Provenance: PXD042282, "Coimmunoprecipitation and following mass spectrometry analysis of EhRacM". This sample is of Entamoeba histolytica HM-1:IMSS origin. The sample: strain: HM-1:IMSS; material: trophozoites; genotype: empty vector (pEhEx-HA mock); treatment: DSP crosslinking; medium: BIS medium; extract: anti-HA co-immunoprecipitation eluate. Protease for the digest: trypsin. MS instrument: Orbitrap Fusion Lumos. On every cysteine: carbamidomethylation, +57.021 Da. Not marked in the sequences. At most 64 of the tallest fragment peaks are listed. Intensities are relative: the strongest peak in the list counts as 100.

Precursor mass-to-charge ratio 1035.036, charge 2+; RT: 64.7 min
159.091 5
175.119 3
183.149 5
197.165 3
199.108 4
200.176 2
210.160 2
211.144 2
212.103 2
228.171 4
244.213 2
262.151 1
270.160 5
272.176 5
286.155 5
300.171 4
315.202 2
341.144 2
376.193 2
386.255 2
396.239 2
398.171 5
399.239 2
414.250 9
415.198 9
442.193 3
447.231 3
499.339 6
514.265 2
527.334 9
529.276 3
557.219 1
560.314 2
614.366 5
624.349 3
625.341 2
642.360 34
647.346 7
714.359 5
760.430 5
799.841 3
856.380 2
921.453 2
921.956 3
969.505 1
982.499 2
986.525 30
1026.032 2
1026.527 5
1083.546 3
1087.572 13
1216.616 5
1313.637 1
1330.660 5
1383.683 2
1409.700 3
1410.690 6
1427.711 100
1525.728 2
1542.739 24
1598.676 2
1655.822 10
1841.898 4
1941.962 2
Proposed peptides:
  KVWLDPNETPEISLANSR 0.99
Elemental formula: C91H145N25O30; Backbone bonds with an ion: 15 of 17; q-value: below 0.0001; Measured neutral mass: 2068.057 Da
Ions assigned: y1 = 175.119 | y2 = 262.151 | y3 = 376.193 | y4 = 447.231 | y5 = 560.314 | y6 = 647.346 | y7 = 760.430 | y9 = 986.525 | y10 = 1087.572 | y11 = 1216.616 | y12 = 1330.660 | y13 = 1427.711 | y13 2+ = 714.359 | y14 = 1542.739 | y15 = 1655.822 | y16 = 1841.898 | y16 2+ = 921.453 | b2 = 228.171 | b3 = 414.250 | b4 = 527.334 | b5 = 642.360 | b8 = 982.499 | b9 = 1083.546 | y9-NH3 = 969.505 | y12-NH3 = 1313.637 | y13-H2O = 1409.700 | y13-NH3 = 1410.690 | b2-H2O = 210.160 | b2-NH3 = 211.144 | b3-H2O = 396.239 | b5-H2O = 624.349 | a2 = 200.176 | a3 = 386.255 | a4 = 499.339 | a5 = 614.366 | precursor-H2O 2+ = 1026.032 | precursor-NH3 2+ = 1026.527 | internal TP = 199.108 | internal PN = 212.103 | internal WL-CO = 272.176 | internal VW = 286.155 | internal WL = 300.171 | internal PNE = 341.144 | internal VWL = 399.239 | internal WLD = 415.198 | internal PNET = 442.193 | internal VWLD = 514.265 | Imm-W = 159.091 | y16 2+ 13C = 921.956